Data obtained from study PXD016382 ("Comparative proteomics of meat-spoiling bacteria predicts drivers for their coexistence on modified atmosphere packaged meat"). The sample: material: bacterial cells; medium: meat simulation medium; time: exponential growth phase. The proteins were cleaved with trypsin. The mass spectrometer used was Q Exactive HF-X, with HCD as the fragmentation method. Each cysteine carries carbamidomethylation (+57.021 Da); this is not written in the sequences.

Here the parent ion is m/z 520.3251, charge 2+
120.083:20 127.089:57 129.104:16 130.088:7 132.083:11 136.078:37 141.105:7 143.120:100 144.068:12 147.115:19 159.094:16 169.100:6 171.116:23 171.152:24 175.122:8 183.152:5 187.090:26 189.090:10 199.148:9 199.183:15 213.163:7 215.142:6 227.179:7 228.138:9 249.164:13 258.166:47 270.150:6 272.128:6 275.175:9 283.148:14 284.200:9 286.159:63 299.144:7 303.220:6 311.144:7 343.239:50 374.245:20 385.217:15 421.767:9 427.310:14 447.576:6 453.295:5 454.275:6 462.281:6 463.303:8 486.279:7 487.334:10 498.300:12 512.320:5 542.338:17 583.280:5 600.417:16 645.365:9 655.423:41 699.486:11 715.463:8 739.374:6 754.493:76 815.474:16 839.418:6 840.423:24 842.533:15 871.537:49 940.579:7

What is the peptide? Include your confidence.
1. VWVLAQPVK: secure

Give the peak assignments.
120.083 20 unknown
127.089 57 unknown
129.104 16 y1-H2O
130.088 7 y1-NH3
132.083 11 unknown
136.078 37 unknown
141.105 7 unknown
143.120 100 unknown
144.068 12 unknown
147.115 19 y1
159.094 16 immonium W
169.100 6 unknown
171.116 23 unknown
171.152 24 unknown
175.122 8 unknown
183.152 5 unknown
187.090 26 unknown
189.090 10 unknown
199.148 9 unknown
199.183 15 unknown
213.163 7 unknown
215.142 6 unknown
227.179 7 unknown
228.138 9 unknown
249.164 13 unknown
258.166 47 a2
270.150 6 unknown
272.128 6 unknown
275.175 9 unknown
283.148 14 unknown
284.200 9 internal-VLA
286.159 63 b2
299.144 7 unknown
303.220 6 unknown
311.144 7 unknown
343.239 50 y3
374.245 20 unknown
385.217 15 unknown
421.767 9 unknown
427.310 14 unknown
447.576 6 unknown
453.295 5 unknown
454.275 6 y4-NH3
462.281 6 y8-NH3²⁺
463.303 8 unknown
486.279 7 unknown
487.334 10 unknown
498.300 12 unknown
512.320 5 unknown
542.338 17 y5
583.280 5 unknown
600.417 16 unknown
645.365 9 unknown
655.423 41 y6
699.486 11 unknown
715.463 8 unknown
739.374 6 unknown
754.493 76 y7
815.474 16 unknown
839.418 6 unknown
840.423 24 unknown
842.533 15 unknown
871.537 49 unknown
940.579 7 y8